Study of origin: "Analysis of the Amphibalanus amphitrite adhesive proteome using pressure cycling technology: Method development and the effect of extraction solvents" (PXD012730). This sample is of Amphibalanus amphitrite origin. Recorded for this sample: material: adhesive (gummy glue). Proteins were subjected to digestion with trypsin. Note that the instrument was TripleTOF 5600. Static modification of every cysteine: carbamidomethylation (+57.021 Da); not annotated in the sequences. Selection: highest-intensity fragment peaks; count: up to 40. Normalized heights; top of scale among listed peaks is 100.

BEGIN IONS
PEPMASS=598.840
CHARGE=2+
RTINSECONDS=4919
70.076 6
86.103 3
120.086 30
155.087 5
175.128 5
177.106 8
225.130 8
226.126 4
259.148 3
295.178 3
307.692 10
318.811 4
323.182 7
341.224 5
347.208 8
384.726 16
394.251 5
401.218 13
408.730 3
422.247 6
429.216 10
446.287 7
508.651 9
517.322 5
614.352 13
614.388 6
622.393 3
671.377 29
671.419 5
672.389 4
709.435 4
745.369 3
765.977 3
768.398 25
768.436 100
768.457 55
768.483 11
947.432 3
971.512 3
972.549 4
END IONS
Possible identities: {"(-17.03)-QLGFPGPAVATR": "99%"}
Mods: cyclisation to pyroglutamate on the N-terminus
Matched intensity: 54%
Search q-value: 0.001
Observed mass: 1195.665 Da
Order taken from the database: Q1-L2, G3-F4, A10-T11
Explained peaks: 155.087 -> int PG | 175.128 -> y1 | 225.130 -> b2 | 259.148 -> y2-17 | 307.692 -> y6^2+ | 347.208 -> y3 | 384.726 -> y8^2+ | 401.218 -> a4 | 422.247 -> int PGPAV | 429.216 -> b4 | 446.287 -> y4 | 517.322 -> y5 | 614.352 -> y6 | 671.377 -> y7 | 672.389 -> y7 13C | 768.436 -> y8 | 972.549 -> y10